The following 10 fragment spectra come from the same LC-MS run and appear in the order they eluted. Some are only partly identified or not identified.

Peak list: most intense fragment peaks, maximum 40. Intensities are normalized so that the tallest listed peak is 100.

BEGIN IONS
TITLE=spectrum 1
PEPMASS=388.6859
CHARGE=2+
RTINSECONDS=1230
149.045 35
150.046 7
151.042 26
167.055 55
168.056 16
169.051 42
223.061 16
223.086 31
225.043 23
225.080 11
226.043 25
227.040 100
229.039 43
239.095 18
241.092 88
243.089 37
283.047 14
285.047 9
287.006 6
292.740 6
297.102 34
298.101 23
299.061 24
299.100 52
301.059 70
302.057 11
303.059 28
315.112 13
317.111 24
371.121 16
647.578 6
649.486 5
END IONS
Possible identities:
#1 GGSDERR [0.60]
Fragment assignments:
299.100 → b4-H2O
317.111 → b4

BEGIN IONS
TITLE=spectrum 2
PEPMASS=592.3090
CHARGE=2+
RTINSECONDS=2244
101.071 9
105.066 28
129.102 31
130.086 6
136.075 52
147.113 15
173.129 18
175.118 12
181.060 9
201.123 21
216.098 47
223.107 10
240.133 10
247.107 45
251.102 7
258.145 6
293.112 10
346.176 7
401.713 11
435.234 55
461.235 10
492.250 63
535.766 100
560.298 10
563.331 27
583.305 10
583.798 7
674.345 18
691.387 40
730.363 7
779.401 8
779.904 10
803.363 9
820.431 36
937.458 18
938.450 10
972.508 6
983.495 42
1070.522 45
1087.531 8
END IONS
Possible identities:
#1 ISYEQKPYR [0.99]
Elemental formula: C54H82N14O16; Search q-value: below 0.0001; Stretches of unproven order: P7-Y8
Fragment assignments:
101.071 → Imm-Q
136.075 → Imm-Y
173.129 → a2
175.118 → y1
201.123 → b2
223.107 → internal-SY-CO
251.102 → internal-SY
293.112 → internal-YE
346.176 → b3-H2O
401.713 → y6-H2O 2+
435.234 → y3
492.250 → y7 2+
535.766 → y8 2+
563.331 → y4
583.305 → precursor-H2O 2+
583.798 → precursor-NH3 2+
691.387 → y5
820.431 → y6
983.495 → y7
1070.522 → y8

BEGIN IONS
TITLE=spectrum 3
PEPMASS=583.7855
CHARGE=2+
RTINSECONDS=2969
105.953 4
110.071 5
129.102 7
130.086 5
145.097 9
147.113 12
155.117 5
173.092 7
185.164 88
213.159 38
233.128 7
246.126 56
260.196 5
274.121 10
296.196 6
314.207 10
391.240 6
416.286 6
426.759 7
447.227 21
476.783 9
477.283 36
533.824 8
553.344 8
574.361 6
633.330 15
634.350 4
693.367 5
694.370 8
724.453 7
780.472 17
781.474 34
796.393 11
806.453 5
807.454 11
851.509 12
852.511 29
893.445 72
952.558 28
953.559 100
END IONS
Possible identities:
#1 C(cam)LPYSGNSIR [0.90]
Elemental formula: C49H79N15O16S; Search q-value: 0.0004; Stretches of unproven order: C1-L2, S5-R10
Fragment assignments:
246.126 → a2
274.121 → b2
447.227 → y8 2+
633.330 → y6
796.393 → y7
893.445 → y8
Probable second peptide in the scan: VITAGGIHGVIK (2+, m/z 582.86): y1 147.113, b2 213.159, y2 260.196, b3 314.207, y4 416.286, y5 553.344, y8 780.472, b9 806.453, y9 851.509, y10 952.558

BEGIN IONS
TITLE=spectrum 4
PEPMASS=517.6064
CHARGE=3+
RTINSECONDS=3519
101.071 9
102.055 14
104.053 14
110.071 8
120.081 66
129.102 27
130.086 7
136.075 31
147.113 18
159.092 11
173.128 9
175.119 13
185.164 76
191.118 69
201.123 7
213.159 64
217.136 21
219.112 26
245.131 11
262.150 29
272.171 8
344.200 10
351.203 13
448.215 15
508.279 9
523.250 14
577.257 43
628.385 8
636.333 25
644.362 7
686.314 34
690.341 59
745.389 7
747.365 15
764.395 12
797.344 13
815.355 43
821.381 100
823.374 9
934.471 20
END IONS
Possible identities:
#1 ASETLSVVQGPTYAK [0.60]
Fragment assignments:
101.071 → Imm-Q
102.055 → Imm-E
129.102 → y1-H2O
130.086 → y1-NH3
136.075 → Imm-Y
147.113 → y1
201.123 → y2-NH3
636.333 → y6
747.365 → y7-NH3
764.395 → y7
Probable second peptide in the scan: VLMLEADSR (2+, m/z 517.27): y1 175.119, b2 213.159, y2 262.150, b3 344.200, y4 448.215, y5 577.257, y6 690.341, y7 821.381, y8 934.471

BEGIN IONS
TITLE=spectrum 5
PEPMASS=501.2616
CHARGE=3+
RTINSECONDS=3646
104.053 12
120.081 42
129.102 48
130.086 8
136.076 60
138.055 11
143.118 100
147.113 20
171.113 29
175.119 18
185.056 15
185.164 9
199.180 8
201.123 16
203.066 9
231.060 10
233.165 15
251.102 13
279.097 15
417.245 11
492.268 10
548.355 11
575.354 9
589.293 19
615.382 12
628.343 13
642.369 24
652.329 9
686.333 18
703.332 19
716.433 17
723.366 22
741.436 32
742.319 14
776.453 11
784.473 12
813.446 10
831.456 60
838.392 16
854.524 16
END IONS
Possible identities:
#1 LKMPTDLNGDLER [0.90]
Elemental formula: C63H108N18O22S; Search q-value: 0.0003; Stretches of unproven order: L1-L7, G9-D10, L11-E12
Fragment assignments:
104.053 → Imm-M
175.119 → y1
417.245 → y3
589.293 → y5
686.333 → y12-NH3 2+
703.332 → y6

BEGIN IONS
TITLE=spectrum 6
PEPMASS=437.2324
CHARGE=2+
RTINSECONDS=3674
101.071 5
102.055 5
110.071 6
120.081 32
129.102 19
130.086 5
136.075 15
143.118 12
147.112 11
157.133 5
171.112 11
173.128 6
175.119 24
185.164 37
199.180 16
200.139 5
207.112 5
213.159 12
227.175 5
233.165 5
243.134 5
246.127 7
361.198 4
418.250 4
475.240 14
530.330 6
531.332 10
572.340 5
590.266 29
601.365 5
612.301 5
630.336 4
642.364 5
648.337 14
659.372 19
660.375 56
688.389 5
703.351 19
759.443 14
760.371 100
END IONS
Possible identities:
#1 IGIDNWR [0.99]
Elemental formula: C39H60N12O11; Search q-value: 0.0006; Source protein: Glucose-6-phosphate 1-dehydrogenase (zwf, A0A139KYW3); Stretches of unproven order: none
Fragment assignments:
143.118 → a2
171.112 → b2
175.119 → y1
361.198 → y2
475.240 → y3
590.266 → y4
703.351 → y5
760.371 → y6

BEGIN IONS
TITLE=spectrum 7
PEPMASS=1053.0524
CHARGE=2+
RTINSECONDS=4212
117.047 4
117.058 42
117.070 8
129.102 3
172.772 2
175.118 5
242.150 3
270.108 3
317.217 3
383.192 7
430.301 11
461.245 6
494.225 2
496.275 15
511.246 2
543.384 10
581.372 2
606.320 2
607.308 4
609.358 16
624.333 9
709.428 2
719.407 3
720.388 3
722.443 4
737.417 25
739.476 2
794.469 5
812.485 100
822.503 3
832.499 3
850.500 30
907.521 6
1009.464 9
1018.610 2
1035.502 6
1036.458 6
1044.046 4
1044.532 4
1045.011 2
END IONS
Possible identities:
#1 AIKEVFGQHAFDLNISSTK [0.60]
#2 KFIEDELGTGNLEVRDIR isolated at M+1 [0.10]
Fragment assignments (first sequence):
129.102 → y1-H2O
606.320 → b11-NH3 2+
1044.046 → precursor-H2O 2+
1044.532 → precursor-NH3 2+

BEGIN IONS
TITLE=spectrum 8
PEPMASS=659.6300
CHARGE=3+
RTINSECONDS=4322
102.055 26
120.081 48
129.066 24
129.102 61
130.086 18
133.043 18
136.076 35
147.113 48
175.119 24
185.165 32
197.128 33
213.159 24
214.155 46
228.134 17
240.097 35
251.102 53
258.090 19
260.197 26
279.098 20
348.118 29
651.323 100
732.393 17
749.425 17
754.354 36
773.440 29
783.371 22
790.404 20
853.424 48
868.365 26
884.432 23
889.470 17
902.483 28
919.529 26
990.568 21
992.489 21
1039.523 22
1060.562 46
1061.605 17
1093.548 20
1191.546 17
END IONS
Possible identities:
#1 QLPC(cam)WTC(cam)FTNEEVHR [0.90]
Elemental formula: C85H125N25O26S2; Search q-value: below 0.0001; Source protein: tRNA uridine 5-carboxymethylaminomethyl modification enzyme MnmG (mnmG, A0A6N2WX39); Stretches of unproven order: Q1-L2, P3-F8, N10-H14
Fragment assignments:
102.055 → Imm-E
120.081 → Imm-F
133.043 → Imm-C(cam)
175.119 → y1
214.155 → a2
651.323 → y5-H2O
783.371 → y6
868.365 → y13 2+
884.432 → y7
Probable second peptide in the scan: EQVEEEATAAGIVDM(ox)IKK (3+, m/z 659.67): y1 147.113, y6 749.425, y8 919.529, y9 990.568, y10 1061.605

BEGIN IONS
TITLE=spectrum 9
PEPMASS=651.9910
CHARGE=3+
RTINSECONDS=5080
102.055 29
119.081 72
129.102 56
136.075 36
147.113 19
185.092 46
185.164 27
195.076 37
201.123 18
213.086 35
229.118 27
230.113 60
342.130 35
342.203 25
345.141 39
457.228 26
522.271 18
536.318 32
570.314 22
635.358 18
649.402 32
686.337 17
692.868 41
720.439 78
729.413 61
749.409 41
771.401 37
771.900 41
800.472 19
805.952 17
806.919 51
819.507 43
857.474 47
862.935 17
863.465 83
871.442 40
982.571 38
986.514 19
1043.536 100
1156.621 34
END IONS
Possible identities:
#1 DPEASDNDKYVALTFLR [0.99]
Elemental formula: C86H132N22O30; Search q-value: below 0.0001; Stretches of unproven order: D1-P2, S5-K9, T14-R17
Fragment assignments:
102.055 → Imm-E
136.075 → Imm-Y
185.092 → a2
195.076 → b2-H2O
213.086 → b2
342.130 → b3
536.318 → y4
649.402 → y5
720.439 → y6
771.401 → y13 2+
771.900 → y13 2+ isotope
806.919 → y14 2+
819.507 → y7
862.935 → y15-NH3 2+
871.442 → y15 2+
982.571 → y8

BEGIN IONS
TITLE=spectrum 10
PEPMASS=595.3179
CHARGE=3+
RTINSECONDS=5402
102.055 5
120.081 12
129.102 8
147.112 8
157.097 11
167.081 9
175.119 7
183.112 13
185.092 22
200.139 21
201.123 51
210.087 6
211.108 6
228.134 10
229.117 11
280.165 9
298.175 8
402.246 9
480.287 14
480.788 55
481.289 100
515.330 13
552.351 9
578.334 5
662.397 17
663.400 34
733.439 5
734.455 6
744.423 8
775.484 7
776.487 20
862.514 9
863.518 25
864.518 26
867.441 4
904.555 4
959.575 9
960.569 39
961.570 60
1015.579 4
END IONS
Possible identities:
#1 NISPDELGTLQENLIK [0.90]
Elemental formula: C77H130N20O28; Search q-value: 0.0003; Stretches of unproven order: N1-I2, S3-L7, G8-L10, Q11-I15
Fragment assignments:
102.055 → Imm-E
129.102 → y1-H2O
147.112 → y1
200.139 → a2
211.108 → b2-NH3
228.134 → b2
744.423 → y6
1015.579 → y9
Probable second peptide in the scan: EVPSLFLINR (2+, m/z 594.34): y1 175.119, b2 229.117, y3 402.246, y4 515.330, y5 662.397, y6 775.484, y7 862.514

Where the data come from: The study asks how gut Bacteroides and Parabacteroides hosts adapt to persistent phage infection (crAss-like and other phages), allowing phage and host to coexist. Four phage-host pairs were serially co-cultured with phage, or without phage as controls, for 5 days in FAB medium, with 4 biological replicates each. Cell pellets and culture supernatants were collected at mid-log phase on day 5 for proteomics. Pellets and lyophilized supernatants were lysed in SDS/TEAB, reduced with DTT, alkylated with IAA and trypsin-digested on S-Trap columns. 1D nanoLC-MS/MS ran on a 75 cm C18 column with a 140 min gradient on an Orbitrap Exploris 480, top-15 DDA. Peptides were generated by digestion with trypsin. Instrument = Orbitrap Exploris 480; fragmentation = HCD.